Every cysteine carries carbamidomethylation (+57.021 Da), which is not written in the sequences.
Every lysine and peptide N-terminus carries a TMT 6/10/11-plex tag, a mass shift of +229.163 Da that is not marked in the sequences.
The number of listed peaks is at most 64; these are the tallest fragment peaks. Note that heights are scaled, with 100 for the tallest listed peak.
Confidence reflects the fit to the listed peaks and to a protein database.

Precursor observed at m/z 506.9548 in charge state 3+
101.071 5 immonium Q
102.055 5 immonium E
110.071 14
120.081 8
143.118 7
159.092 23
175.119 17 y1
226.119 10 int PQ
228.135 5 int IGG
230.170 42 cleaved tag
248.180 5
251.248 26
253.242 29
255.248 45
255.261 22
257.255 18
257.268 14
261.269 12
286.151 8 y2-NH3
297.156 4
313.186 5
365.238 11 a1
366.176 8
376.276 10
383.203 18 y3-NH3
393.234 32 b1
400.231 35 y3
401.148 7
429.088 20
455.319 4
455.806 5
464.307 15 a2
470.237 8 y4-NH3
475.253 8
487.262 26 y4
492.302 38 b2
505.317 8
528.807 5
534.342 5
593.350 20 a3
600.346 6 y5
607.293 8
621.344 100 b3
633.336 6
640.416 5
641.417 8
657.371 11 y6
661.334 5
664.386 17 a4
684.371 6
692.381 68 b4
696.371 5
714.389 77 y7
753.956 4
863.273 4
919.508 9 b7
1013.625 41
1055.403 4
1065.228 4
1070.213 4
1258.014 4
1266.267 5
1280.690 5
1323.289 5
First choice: YVEAIGGLSPQR
Probability correct: 99%
Other candidates: none in contention
Chemical formula: C65[13C]4H112N17[15N]O20
Calculated mass: 1517.8405 Da
Bond coverage: 10 of 11
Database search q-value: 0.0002
Measured neutral mass: 1517.843 Da

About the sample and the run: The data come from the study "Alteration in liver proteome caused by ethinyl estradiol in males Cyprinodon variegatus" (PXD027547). Sampled organism(s): Cyprinodon variegatus. Conditions of this sample: run type: fraction series; material: liver; sex: male; TMT mix: 5 ethinyl estradiol 100 ng/L pools and 5 solvent control (DMSO) pools; time: 7 days exposure. Enzyme used for proteolysis: trypsin. MS used: LTQ Orbitrap Elite.